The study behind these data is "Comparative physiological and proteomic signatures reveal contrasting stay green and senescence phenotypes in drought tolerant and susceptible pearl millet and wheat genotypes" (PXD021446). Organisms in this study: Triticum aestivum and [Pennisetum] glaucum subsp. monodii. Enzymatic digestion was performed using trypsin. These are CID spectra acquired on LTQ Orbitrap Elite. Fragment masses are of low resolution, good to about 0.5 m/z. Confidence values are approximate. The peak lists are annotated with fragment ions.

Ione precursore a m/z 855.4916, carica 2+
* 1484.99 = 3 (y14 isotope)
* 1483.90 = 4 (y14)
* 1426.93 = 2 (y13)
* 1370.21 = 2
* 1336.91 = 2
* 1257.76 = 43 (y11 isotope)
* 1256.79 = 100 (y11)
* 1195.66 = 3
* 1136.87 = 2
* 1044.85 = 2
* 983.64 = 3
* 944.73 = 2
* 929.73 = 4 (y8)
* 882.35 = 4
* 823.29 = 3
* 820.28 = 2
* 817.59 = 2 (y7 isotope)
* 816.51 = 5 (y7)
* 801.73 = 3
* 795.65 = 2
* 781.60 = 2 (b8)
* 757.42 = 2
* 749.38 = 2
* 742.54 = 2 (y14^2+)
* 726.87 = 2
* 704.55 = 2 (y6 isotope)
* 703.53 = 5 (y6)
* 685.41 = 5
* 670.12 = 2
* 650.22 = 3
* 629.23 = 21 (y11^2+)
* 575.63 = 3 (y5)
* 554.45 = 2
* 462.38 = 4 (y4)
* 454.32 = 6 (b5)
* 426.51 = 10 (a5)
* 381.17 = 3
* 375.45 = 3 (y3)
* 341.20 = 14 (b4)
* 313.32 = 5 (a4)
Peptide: IIGGIPDDLLQLSSLR
Confidence in the match: secure
Mods: none
Chemical formula: C76H132N20O24
Theoretical neutral mass: 1708.9723 Da
Mass error: -2.2 ppm
Intensity explained: 83%
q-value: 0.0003
Observed mass: 1708.969 Da
Residues whose order the peaks leave open: P6-D8, S14-R16